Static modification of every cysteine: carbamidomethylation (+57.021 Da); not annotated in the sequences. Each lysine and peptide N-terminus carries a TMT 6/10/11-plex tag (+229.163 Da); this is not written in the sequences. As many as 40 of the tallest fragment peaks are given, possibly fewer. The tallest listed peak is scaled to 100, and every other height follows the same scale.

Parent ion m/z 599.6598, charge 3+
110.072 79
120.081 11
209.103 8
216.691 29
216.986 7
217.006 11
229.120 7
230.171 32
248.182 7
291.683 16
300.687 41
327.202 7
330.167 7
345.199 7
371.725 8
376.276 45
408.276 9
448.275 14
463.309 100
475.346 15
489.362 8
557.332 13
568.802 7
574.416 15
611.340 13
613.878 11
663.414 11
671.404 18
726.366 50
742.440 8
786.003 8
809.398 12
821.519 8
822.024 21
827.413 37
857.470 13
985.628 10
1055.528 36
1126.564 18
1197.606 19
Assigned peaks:
376.276: y1 +K
463.309: y2 +S
300.687: y3++ +H
671.404: y4 +A
742.440: y5 +A
371.725: y5++
857.470: y6 +D
448.275: b2 +AF
611.340: b3 +Y
726.366: b4 +D
827.413: b5 +T
1055.528: b7 +LD
1126.564: b8 +A
1197.606: b9 +A
291.683: y3-H2O++
327.202: y4-H2O++
809.398: b5-H2O
209.103: int(AH)
229.120: int(LD)
330.167: int(DTL)
110.072: immonium H
120.081: immonium F
230.171: whole tag
Top hit: AFYDTLDAAHSK
How sure: very strong, 99%
Other candidates: none
Modified residues: only the fixed ones
Chemical formula: C76[13C]8H127N17[15N]2O24
Theoretical neutral mass: 1795.9510 Da
Share of listed intensity explained: 75%
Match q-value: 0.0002
Source protein: Poly [ADP-ribose] polymerase (Parp10, A0A8I6AH37)
Protein's organism: Rattus norvegicus
Neutral mass: 1795.958 Da
Order not shown by the fragments: A1-F2

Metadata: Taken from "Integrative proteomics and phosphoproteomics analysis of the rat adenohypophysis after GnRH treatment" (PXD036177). The specimen is from Rattus norvegicus. Experimental condition: material: adenohypophysis; multiplexed conditions: negative control and GnRH (gonadorelin) treated. For digestion, trypsin was used. Note that the data were acquired on Q Exactive HF with HCD fragmentation.